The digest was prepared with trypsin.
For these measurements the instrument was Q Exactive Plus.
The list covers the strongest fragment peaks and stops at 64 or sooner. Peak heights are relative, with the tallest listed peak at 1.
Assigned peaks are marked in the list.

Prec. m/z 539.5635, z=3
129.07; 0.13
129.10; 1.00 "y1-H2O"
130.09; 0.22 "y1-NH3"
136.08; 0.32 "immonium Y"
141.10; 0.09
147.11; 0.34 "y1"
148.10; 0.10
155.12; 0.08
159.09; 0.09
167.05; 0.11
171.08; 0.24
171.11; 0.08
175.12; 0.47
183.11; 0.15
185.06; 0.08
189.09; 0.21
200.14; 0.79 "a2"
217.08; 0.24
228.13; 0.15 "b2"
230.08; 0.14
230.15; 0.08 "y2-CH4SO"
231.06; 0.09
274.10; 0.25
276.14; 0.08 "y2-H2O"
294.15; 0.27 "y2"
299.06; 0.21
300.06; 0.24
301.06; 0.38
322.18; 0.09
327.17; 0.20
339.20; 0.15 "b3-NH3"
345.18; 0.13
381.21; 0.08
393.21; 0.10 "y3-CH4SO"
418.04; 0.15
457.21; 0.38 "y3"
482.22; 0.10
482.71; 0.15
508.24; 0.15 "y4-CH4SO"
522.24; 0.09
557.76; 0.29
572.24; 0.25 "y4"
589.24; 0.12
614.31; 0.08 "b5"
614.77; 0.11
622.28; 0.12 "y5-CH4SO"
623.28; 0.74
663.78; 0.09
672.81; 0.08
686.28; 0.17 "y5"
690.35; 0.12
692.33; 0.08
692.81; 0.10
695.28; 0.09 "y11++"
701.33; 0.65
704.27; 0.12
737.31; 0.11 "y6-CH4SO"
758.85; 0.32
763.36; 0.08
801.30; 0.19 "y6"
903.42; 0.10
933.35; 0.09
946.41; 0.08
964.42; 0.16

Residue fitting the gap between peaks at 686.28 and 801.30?
The separation is 115.02, consistent with aspartate (D) at residue mass 115.03.

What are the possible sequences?
1. NLKEESDDNDYM(+15.99)K - 99%

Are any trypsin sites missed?
It contains 1, located after K3.

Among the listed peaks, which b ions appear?
b2 and b5.

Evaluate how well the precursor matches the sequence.
Expected m/z 539.5630; deviation +0.9 ppm.